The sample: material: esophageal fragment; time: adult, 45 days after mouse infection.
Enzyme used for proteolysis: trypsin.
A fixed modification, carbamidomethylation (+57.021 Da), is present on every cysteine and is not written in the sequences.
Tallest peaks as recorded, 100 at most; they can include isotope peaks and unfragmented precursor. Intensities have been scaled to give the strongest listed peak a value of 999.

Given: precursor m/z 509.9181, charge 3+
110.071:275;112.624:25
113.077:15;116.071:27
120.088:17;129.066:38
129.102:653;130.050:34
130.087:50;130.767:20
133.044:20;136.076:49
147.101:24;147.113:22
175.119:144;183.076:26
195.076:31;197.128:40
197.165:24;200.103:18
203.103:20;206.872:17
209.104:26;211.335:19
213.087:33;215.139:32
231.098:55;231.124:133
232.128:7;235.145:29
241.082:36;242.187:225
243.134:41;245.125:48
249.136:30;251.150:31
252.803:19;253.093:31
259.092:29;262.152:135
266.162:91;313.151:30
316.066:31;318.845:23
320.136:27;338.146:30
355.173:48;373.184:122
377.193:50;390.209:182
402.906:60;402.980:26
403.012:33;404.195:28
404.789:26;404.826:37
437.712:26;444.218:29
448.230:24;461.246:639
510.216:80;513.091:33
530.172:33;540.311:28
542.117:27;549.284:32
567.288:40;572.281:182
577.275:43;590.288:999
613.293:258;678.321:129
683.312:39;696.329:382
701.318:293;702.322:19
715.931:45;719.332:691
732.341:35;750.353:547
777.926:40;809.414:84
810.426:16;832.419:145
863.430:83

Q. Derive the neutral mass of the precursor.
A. First m/z − 1.00728, then × 3: 1526.732 Da.

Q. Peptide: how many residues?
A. Length: 13 residues.

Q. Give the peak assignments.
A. 175.12 is y1, 262.15 is y2, 390.21 is y3, 461.25 is y4, 231.12 is y4^2+, 590.29 is y5, 719.33 is y6, 832.42 is y7, 266.16 is b2, 567.29 is b5, 696.33 is b6, 809.41 is b7, 245.13 is y2-17, 373.18 is y3-17, 444.22 is y4-17, 572.28 is y5-18, 701.32 is y6-18, 249.14 is b2-17, 448.23 is b4-18, 549.28 is b5-18, 678.32 is b6-18, 200.10 is int. AQ, 203.10 is int. ET-28, 209.10 is int. HA, 213.09 is int. ET-18, 215.14 is int. EL-28, 231.10 is int. ET, 241.08 is int. EE-18, 243.13 is int. EL, 259.09 is int. EE, 320.14 is int. HAE-18, 338.15 is int. HAE, 110.07 is immonium H, 702.32 is y6-18 13C

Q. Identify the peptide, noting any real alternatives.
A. KHAETELEEAQSR
Confidence: confident
Also possible: none close

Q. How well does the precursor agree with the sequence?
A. The deviation from the calculated m/z of 509.9181 is 0.0 ppm.

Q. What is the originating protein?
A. Paramyosin (P06198), residues 617 to 629 (not unique: other genes encoding it, 1).